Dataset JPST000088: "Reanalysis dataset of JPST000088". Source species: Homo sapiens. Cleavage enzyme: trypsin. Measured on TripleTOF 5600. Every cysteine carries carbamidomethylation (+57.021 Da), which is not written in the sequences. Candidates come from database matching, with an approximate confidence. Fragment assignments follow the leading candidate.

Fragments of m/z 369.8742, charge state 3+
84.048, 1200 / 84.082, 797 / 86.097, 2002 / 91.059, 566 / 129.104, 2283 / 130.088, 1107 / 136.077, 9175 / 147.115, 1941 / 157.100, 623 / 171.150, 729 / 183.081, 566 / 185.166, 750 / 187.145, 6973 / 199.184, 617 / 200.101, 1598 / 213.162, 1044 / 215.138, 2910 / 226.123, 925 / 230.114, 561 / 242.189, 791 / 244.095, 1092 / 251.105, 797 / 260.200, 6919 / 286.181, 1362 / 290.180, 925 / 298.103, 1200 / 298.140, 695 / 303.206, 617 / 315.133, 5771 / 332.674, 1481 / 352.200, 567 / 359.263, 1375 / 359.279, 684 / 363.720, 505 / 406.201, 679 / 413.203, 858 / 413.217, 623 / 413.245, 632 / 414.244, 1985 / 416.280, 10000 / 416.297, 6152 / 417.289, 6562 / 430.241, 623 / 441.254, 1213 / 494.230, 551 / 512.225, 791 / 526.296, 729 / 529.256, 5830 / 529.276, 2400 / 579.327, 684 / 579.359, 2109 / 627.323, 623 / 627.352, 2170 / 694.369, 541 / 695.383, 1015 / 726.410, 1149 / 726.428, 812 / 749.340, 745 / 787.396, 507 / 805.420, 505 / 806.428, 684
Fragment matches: y1 at 147.115, y2 at 260.200, y3 at 359.263, y4 at 416.280, y5 at 579.359, y5^2 at 290.180, y6 at 694.369, b2 at 215.138, b3 at 286.181, b5 at 529.256, b7 at 749.340, y1-NH3 at 130.088, y7-NH3 at 805.420, a2 at 187.145, AQ internal at 200.101, immonium K-NH3 at 84.082, immonium L/I at 86.097, immonium Y at 136.077
Peptide: TIAQDYGVLK [0.99]
Molecular formula: C50H82N12O16
Calculated mass: 1106.5972 Da
Cleavages seen: 8 of 9
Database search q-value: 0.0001
Source protein: Peroxiredoxin-1 (PRDX1, Q06830)
Protein positions: 111-120
Organism: Homo sapiens